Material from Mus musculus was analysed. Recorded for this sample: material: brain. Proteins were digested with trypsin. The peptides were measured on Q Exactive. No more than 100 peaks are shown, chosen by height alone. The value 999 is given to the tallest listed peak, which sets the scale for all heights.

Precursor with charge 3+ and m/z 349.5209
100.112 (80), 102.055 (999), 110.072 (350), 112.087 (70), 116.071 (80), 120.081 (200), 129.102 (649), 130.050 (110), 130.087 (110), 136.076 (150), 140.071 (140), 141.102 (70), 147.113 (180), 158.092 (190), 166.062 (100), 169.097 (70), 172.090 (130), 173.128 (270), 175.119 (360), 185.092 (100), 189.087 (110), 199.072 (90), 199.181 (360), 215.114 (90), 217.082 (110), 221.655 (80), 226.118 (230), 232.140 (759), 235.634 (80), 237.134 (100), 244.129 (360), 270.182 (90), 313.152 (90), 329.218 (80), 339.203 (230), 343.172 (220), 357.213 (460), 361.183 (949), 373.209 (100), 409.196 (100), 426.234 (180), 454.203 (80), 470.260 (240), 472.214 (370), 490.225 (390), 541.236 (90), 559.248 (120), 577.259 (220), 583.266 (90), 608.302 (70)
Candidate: DKILSEEGR
Posterior probability: 0.99
Alternatives: nothing close
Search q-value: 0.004
Protein match: Voltage-gated potassium channel subunit beta-2 (Kcnab2, P62482)
Protein positions: 275-283
Observed mass: 1045.541 Da
Residues whose order the peaks leave open: D1-K2
Fragment annotation: {"102.055": "imm E", "112.087": "imm R-NH3", "158.092": "y1-NH3", "172.090": "y3-H2O++", "175.119": "y1", "189.087": "internal SE-CO", "199.072": "internal SE-H2O", "215.114": "y2-NH3", "217.082": "internal SE", "226.118": "b2-H2O", "232.140": "y2", "244.129": "b2", "329.218": "a3", "339.203": "b3-H2O", "343.172": "y3-H2O", "357.213": "b3", "361.183": "y3", "472.214": "y4-H2O", "490.225": "y4", "559.248": "y5-H2O", "577.259": "y5"}